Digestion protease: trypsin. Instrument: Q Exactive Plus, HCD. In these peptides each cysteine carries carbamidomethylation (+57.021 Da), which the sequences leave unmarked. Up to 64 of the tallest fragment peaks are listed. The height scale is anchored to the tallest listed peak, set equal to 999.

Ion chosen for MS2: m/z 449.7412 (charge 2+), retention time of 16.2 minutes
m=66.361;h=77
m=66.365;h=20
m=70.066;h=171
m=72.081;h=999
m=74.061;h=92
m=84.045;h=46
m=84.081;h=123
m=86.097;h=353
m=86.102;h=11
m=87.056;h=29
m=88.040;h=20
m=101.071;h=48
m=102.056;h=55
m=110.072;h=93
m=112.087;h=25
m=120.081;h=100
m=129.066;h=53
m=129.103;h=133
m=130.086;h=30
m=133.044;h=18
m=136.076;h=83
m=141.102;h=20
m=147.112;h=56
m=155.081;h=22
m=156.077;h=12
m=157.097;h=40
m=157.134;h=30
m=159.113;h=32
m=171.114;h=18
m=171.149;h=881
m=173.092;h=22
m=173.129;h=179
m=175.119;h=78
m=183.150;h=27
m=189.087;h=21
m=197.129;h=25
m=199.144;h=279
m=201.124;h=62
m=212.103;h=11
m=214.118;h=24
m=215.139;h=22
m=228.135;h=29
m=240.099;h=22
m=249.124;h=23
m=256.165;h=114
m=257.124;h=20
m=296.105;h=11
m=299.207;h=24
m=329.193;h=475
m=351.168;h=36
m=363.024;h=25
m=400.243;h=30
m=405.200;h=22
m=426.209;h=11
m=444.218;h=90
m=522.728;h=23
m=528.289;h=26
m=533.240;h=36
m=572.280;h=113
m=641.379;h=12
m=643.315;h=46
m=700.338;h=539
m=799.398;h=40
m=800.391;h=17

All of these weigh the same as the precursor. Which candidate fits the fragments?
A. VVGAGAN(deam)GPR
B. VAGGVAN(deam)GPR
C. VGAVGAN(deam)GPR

Choice A (VVGAGAN(deam)GPR). b and y ions with a match: 9 for A, 6 for B and 7 for C.

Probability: 99%
Peak labels:
72.081 → imm(V)
171.149 → a2
700.338 → y8
329.193 → y3
199.144 → b2
70.066 → imm(P)
129.103 → int. VG-CO
256.165 → b3
572.280 → y6
444.218 → y4
175.119 → y1
129.066 → int. GA
101.071 → int. GA-CO
643.315 → y7
157.097 → int. VG
799.398 → y9
228.135 → int. VGA
112.087 → imm(R-NH3)
155.081 → int. GP
257.124 → int. GAGA
426.209 → y4-H2O